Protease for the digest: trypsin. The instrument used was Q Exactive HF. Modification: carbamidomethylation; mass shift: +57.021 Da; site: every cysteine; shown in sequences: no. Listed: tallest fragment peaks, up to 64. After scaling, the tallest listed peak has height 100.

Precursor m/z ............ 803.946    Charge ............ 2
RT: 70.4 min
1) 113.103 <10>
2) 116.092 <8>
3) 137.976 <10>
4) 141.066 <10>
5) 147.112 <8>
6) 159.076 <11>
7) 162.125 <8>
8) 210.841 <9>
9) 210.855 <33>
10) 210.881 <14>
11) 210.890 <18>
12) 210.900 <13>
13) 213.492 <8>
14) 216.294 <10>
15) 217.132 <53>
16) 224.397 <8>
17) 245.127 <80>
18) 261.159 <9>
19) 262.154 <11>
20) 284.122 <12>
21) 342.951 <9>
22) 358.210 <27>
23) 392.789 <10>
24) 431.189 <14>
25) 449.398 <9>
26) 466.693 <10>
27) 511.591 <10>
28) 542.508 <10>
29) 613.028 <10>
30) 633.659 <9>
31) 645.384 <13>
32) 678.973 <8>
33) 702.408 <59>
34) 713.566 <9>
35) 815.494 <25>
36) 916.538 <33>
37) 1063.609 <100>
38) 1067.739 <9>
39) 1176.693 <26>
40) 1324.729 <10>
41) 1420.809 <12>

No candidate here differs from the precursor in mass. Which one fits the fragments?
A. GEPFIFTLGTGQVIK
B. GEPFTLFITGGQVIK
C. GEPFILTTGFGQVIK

A, peptide GEPFIFTLGTGQVIK. Count the b and y ions that match: 10 for A, 7 for B and 6 for C.

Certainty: 99%
Fragment assignments:
* 147.112 = y1
* 645.384 = y6
* 702.408 = y7
* 815.494 = y8
* 916.538 = y9
* 1063.609 = y10
* 1176.693 = y11
* 1420.809 = y13
* 284.122 = b3
* 431.189 = b4
* 159.076 = a2
* 217.132 = PF-CO internal
* 245.127 = PF internal
* 261.159 = FI internal
* 358.210 = PFI internal